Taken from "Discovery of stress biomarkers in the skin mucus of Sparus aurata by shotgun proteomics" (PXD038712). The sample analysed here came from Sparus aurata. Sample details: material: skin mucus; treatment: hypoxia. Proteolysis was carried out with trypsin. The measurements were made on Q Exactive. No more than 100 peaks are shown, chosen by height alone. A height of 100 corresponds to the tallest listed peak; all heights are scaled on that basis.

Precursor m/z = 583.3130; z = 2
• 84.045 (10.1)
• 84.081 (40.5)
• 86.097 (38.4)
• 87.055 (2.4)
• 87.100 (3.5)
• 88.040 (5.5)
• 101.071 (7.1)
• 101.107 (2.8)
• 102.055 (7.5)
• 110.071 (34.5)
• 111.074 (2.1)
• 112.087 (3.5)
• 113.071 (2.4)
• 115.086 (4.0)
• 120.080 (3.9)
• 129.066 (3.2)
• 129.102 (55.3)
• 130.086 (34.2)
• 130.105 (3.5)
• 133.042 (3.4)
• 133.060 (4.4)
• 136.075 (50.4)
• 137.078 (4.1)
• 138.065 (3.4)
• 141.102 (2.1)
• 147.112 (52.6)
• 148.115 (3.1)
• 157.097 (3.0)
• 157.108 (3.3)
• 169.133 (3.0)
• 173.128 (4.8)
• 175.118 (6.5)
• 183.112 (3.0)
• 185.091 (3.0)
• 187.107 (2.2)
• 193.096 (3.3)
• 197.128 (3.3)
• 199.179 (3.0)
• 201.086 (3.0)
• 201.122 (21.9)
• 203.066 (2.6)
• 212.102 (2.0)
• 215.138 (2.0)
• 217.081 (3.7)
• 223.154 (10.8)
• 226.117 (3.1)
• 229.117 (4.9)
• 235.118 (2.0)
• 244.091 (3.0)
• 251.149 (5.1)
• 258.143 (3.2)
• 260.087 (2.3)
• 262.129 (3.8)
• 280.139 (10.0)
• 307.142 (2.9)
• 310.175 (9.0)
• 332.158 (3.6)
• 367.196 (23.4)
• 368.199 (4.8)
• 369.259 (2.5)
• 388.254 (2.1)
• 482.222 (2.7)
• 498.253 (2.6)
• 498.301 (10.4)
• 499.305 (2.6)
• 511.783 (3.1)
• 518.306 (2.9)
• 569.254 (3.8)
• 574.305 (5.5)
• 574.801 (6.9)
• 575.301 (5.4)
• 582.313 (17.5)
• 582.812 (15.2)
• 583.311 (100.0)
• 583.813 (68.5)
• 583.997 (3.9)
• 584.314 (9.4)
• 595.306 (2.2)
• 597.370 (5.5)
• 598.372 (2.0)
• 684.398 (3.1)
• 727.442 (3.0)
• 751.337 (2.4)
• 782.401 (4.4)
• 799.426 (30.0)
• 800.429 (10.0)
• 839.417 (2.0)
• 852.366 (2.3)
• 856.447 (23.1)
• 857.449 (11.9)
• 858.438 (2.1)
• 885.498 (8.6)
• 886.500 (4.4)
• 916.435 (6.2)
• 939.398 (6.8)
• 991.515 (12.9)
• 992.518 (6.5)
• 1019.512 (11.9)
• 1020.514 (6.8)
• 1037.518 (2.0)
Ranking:
1. RIVEVSDGYK, 0.99
Modifications: none
Mass error: -2.1 ppm
Intensity explained: 74%
Protein: UDP-glucose 6-dehydrogenase (UGDH, A0A671TG35)
Protein's organism: Sparus aurata
Precursor neutral mass: 1164.611 Da
Annotated peaks:
- 84.045: immonium E-H2O
- 84.081: immonium K-NH3
- 86.097: immonium L/I
- 87.100: immonium L/I 13C
- 88.040: immonium D
- 101.107: immonium K
- 102.055: immonium E
- 112.087: immonium R-NH3
- 129.102: y1-H2O
- 130.086: y1-NH3
- 130.105: y1-H2O 13C
- 136.075: immonium Y
- 137.078: immonium Y 13C
- 147.112: y1
- 148.115: y1 13C
- 187.107: internal VS
- 201.122: internal VE-CO
- 203.066: internal SD
- 229.117: internal VE
- 260.087: internal SDG
- 310.175: y2
- 367.196: y3
- 368.199: y3 13C
- 369.259: b3
- 482.222: y4
- 498.301: b4
- 499.305: b4 13C
- 569.254: y5
- 574.305: p-H2O++
- 574.801: p-NH3++
- 575.301: p-NH3++ 13C
- 583.311: p++
- 583.813: p++ 13C
- 584.314: p++ 13C2
- 597.370: b5
- 598.372: b5 13C
- 684.398: b6
- 782.401: b7-NH3
- 799.426: b7
- 800.429: b7 13C
- 839.417: b8-NH3
- 856.447: b8
- 857.449: b8 13C
- 991.515: a9
- 992.518: a9 13C
- 1019.512: b9
- 1020.514: b9 13C